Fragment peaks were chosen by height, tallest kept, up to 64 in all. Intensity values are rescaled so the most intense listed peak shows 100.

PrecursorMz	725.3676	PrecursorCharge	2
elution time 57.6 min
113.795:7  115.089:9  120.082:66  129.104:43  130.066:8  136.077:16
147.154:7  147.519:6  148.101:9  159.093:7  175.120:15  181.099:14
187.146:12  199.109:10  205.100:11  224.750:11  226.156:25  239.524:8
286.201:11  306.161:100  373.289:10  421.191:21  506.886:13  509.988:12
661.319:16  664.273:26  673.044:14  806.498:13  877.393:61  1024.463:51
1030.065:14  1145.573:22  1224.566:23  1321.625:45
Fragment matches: {"imm F": 120.082, "y1": 175.120, "internal-PT-H2O": 181.099, "internal-PT": 199.109, "internal-FG": 205.100, "b2": 226.156, "y2": 306.161, "y3": 421.191, "y12^2": 661.319, "y5": 664.273, "y8": 877.393, "y9": 1024.463, "y11": 1224.566, "y12": 1321.625}
Assignment: KPTVFGGVQDDMR
How sure: 0.99
Molecular formula: C62H100N18O20S
Bond coverage: 8 of 12
Protein match: Aldehyde dehydrogenase X, mitochondrial (ALDH1B1, P30837)
Location: 399-411
Neutral mass: 1448.721 Da

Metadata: The specimen is from Homo sapiens. Fragmented by HCD.